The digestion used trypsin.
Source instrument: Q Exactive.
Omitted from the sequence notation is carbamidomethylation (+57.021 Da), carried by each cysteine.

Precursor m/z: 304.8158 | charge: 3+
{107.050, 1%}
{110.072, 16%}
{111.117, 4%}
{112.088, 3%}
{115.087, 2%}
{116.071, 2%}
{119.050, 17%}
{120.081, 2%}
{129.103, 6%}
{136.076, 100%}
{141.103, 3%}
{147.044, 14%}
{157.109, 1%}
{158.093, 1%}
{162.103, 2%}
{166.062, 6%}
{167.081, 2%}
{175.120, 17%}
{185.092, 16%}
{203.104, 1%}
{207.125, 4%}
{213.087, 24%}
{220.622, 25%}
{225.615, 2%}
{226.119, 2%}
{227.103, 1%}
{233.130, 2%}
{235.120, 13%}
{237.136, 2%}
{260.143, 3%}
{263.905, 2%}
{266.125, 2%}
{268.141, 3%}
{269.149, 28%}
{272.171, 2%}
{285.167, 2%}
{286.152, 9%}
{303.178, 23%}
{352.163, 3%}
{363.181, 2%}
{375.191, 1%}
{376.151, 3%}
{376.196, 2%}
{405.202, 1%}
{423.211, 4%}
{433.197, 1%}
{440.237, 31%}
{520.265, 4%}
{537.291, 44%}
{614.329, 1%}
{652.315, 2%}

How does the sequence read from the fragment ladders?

With m/z 304.8158 and charge 3+, the precursor has a neutral mass of 911.426 Da.

y ions, from the C-terminus, starting at water plus a proton (19.018):
y1 175.120: +156.102 = R
y2 303.178: +128.058 = Q
y3 440.237: +137.059 = H
y4 537.291: +97.054 = P
y5 652.315: +115.024 = D
Difference between MH+ and the last y ion: 260.12 = possibly L/I + M(+15.99), or P + Y

These steps get as far as [gap 260.12]DPHQR, leaving the gaps open.

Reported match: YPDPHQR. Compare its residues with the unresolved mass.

- YP: calculated 260.116, observed 260.12
The whole peptide comes to 911.425 Da, against 911.426 measured.

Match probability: 99%
Peak labels:
mz,ion
136.08,imm Y
537.29,y4
440.24,y3
269.15,y4++
220.62,y3++
213.09,int(PD)
303.18,y2
175.12,y1
185.09,int(PD-CO)
110.07,imm H
235.12,int(PH)
286.15,y2-NH3
423.21,y3-NH3
207.13,int(PH-CO)
520.27,y4-NH3
112.09,imm R-NH3
376.15,b3
652.32,y5
363.18,int(PHQ)
233.13,a2
266.13,int(HQ)
285.17,y2-H2O
158.09,y1-NH3
157.11,y1-H2O
375.19,y6++